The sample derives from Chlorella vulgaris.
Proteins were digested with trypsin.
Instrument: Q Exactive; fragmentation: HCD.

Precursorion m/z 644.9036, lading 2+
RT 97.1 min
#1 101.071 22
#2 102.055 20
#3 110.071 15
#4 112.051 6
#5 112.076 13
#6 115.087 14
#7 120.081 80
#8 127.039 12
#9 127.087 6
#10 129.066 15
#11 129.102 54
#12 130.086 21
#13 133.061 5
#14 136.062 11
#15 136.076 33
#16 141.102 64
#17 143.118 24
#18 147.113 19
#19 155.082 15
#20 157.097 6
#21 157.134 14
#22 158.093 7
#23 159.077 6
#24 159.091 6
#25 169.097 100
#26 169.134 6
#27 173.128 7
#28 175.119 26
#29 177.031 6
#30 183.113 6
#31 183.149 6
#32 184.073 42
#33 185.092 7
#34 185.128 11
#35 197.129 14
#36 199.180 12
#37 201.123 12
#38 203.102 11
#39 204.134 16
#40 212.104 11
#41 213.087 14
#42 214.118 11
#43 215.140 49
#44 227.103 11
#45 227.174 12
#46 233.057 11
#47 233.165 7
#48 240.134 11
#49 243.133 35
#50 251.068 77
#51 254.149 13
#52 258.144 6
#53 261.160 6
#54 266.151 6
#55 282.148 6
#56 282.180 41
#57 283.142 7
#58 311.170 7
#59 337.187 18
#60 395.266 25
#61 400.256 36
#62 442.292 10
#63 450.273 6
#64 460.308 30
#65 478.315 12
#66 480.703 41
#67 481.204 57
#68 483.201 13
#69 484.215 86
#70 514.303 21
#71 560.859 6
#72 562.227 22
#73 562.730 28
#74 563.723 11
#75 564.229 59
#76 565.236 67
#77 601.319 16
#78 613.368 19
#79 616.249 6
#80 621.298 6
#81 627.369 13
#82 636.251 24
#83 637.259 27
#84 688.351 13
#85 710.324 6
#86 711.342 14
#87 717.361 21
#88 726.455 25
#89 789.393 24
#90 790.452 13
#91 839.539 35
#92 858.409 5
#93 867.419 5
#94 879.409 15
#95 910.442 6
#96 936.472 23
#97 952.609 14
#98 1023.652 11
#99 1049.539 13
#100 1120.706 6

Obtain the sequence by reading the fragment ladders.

A neutral mass of 1287.793 Da follows from the precursor at m/z 644.9036 with charge 2+.

Here is the y series, read from the C-terminus and starting from water plus a proton (19.018):
y1 147.113: +128.095 = K
y2 204.134: +57.021 = G
y4 400.256: +196.122 = possibly P + V
y5 514.303: +114.047 = N
y6 613.368: +99.065 = V
y7 726.455: +113.087 = L/I
y8 839.539: +113.084 = L/I
y9 952.609: +113.070 = L/I
y10 1023.652: +71.043 = A
y11 1120.706: +97.054 = P
Taking the last y ion from MH+ leaves 168.09 = possibly A + P

b ladder from the N-terminus, baseline proton = 1.007:
b2 169.097: +168.090 = possibly A + P
b3 266.151: +97.054 = P
b4 337.187: +71.036 = A
b5 450.273: +113.086 = L/I

Sequence with mass gaps: {168.090}PALLLVN{196.122}GK. L = Leu or Ile.

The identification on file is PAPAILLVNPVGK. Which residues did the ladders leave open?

PA accounts for the 168.090 gap (calc. 168.090).
PV accounts for the 196.122 gap (calc. 196.121).
Its calculated mass is 1287.791 Da, and the precursor gives 1287.793.

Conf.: near certain, 99%
Peaks accounted for: 147.113 -> y1, 204.134 -> y2, 400.256 -> y4, 514.303 -> y5, 613.368 -> y6, 726.455 -> y7, 839.539 -> y8, 952.609 -> y9, 1023.652 -> y10, 1120.706 -> y11, 560.859 -> y11(2+), 169.097 -> b2, 266.151 -> b3, 337.187 -> b4, 450.273 -> b5, 129.102 -> y1-18, 130.086 -> y1-17, 141.102 -> a2, 240.134 -> int(APA), 254.149 -> int(PVG), 282.180 -> int(PAI), 311.170 -> int(VNP), 395.266 -> int(PAIL)